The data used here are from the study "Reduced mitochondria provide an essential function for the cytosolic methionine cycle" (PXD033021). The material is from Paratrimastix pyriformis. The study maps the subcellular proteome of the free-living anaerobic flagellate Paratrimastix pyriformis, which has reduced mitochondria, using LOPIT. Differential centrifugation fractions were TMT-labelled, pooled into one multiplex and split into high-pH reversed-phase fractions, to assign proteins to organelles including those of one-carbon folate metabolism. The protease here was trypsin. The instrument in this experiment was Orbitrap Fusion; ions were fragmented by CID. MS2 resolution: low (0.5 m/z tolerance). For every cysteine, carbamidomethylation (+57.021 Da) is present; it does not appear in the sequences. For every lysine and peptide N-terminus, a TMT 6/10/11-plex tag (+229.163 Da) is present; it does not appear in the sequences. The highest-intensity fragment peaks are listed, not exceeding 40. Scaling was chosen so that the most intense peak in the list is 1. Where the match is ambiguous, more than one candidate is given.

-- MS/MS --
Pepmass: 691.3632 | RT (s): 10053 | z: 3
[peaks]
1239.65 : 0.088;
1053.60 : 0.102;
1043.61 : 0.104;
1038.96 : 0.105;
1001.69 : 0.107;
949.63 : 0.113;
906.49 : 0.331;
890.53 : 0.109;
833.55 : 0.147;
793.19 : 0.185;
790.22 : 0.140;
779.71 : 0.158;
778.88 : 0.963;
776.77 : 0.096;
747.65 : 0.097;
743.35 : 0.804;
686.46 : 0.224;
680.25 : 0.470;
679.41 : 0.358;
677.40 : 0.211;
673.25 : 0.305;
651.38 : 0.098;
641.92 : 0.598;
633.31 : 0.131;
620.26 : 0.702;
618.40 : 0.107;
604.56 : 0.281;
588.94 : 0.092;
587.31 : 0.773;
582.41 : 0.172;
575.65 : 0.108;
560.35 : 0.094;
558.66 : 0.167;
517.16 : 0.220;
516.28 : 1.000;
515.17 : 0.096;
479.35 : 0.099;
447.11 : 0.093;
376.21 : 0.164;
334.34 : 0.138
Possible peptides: {"TEEGFLFEGFVAPLMR": 0.99}
Monoisotopic mass: 2071.0651 Da
Matched intensity: 54%
Protein match: ATP-dependent RNA helicase of the SFI superfamily (PAPYR_5363, A0ABQ8ULL2)
Taxon: Paratrimastix pyriformis
Measured neutral mass: 2071.068 Da
Order taken from the database: T1-L6, P13-M15
Peak annotations: 516.28 -> y4, 517.16 -> y4 13C, 587.31 -> y5, 620.26 -> b9^2+, 686.46 -> y6, 743.35 -> b11^2+, 778.88 -> b12^2+, 833.55 -> y7, 890.53 -> y8, 906.49 -> b6, 949.63 -> b15^2+, 1053.60 -> b7, 1239.65 -> b9